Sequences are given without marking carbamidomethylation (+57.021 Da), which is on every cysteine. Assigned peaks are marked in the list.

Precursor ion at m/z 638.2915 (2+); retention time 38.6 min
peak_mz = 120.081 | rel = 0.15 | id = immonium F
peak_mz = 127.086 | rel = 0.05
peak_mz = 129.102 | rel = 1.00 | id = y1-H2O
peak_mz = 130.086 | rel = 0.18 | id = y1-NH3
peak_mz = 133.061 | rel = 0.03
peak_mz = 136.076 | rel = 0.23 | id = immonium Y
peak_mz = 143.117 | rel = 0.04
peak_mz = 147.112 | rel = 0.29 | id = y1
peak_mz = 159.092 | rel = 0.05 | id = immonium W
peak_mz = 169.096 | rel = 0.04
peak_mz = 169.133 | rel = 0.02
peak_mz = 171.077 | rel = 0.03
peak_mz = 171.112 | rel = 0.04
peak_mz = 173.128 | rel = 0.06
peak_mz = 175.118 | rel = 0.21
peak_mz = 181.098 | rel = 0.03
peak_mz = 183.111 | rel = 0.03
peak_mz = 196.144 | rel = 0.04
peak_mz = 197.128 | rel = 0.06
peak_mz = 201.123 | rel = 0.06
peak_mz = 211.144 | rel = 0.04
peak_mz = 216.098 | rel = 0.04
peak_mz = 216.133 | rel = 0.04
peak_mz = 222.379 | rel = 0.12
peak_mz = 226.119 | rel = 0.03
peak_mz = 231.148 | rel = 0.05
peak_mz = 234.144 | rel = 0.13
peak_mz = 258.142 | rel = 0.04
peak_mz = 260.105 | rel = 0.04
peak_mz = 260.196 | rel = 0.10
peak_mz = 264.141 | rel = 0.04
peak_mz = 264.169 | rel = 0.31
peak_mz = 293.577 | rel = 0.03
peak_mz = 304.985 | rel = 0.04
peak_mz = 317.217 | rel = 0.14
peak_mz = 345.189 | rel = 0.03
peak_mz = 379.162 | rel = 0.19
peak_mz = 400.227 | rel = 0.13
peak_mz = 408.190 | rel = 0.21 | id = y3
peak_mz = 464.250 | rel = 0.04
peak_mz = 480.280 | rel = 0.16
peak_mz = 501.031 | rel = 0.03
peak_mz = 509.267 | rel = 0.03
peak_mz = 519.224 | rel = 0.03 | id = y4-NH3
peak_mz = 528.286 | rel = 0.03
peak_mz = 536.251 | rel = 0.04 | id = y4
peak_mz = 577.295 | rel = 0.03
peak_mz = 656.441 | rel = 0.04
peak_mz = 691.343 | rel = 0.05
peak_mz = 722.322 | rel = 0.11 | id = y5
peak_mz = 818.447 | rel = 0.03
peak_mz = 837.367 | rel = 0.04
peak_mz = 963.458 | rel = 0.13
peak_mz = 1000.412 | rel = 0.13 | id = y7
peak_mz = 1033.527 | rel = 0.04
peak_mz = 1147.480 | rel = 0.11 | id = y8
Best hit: KFYDWQCTK 99%
PTMs: only the fixed ones | Elemental formula: C59H82N14O16S | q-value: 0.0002 | Source protein: Serine/threonine-protein kinase 31 (Stk31, Q99MW1) | Protein's organism: Mus musculus | Neutral mass: 1274.568 Da | Order not shown by the fragments: Y3-D4, C7-T8

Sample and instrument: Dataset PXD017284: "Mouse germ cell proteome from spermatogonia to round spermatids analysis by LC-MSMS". Sample source (organism): Mus musculus. Enzyme: trypsin. The instrument was Q Exactive HF, and the fragmentation method was HCD.